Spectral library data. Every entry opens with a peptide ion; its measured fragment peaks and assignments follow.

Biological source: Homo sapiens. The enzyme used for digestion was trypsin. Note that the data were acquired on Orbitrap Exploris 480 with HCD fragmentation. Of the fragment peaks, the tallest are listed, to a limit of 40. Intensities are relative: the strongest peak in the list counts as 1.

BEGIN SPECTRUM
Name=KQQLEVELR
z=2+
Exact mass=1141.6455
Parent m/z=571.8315
#Ion m/z	intensity	assignment
120.081	0.055
129.066	0.058
129.102	0.893
147.113	0.063
159.113	0.100
175.119	0.304	y1
185.129	0.143
212.140	0.056
213.124	0.119
222.124	0.098
226.365	0.277
231.098	0.110
239.150	0.185	b2-H2O
240.099	0.079
240.135	0.219	b2-NH3
257.125	0.061	int QQ
257.162	0.123	b2
288.204	0.449	y2
359.158	0.085
417.247	0.104	y3
456.301	0.068
498.780	0.161	y8-H2O^2+
516.316	0.176	y4
554.309	0.065
554.810	0.098
563.323	0.247	p-NH3^2+
627.352	0.068	b5
645.358	0.294	y5
758.443	0.455	y6
809.373	0.056
855.461	0.102	b7
868.494	0.109	y7-H2O
869.479	0.161	y7-NH3
886.501	1.000	y7
928.472	0.084
955.491	0.062
996.551	0.056	y8-H2O
997.537	0.217	y8-NH3
1014.561	0.684	y8
1025.526	0.064
END SPECTRUM
Certainty: 0.99

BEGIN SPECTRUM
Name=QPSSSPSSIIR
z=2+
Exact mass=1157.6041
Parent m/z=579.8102
#Ion m/z	intensity	assignment
127.086	0.055
129.066	0.075
129.102	0.147
130.087	0.055
136.076	0.267
147.077	0.091
147.113	0.088
157.061	0.077
159.077	0.075
173.129	0.056
175.119	0.170	y1
181.097	0.078
185.093	0.050	int PS
185.165	0.058
208.109	0.197	b2-H2O
209.092	0.166	b2-NH3
226.084	0.052
226.356	0.284
249.160	0.122
251.102	0.070
288.202	0.062	y2
296.125	0.140	b3-NH3
336.706	0.098	y6^2+
434.166	0.085
452.179	0.058
562.299	0.053
563.251	0.060
570.805	1.000	p-H2O^2+
575.339	0.054
672.405	0.726	y6
732.345	0.328
759.438	0.226	y7
802.434	0.077
813.877	0.137
814.355	0.068
846.466	0.098	y8
931.475	0.057
933.502	0.324	y9
980.562	0.060
1108.486	0.051
END SPECTRUM
Certainty: 0.99

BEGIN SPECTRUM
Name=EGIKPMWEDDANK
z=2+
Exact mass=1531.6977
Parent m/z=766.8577
#Ion m/z	intensity	assignment
157.097	0.068
175.120	0.094
185.093	0.079
187.072	0.176	b2
226.120	0.091
226.357	1.000
226.389	0.136
242.187	0.060
261.157	0.092	y2
265.119	0.269
275.173	0.082
293.115	0.266
304.163	0.068
332.194	0.081	y3
422.153	0.091
475.287	0.075
562.248	0.073	y5
603.338	0.066
617.284	0.104	y10^2+
628.801	0.064
652.323	0.068
716.436	0.138
749.396	0.074
750.369	0.105
757.860	0.184	p-H2O^2+
768.876	0.200
774.272	0.086
845.479	0.295
877.368	0.100	y7
934.459	0.075
974.511	0.136
991.497	0.085
1008.420	0.062	y8
1042.510	0.127
1043.510	0.296
1087.474	0.067
1088.434	0.085	y9-NH3
1105.464	0.756	y9
1137.575	0.192
1201.528	0.061	b10
END SPECTRUM
Certainty: 0.99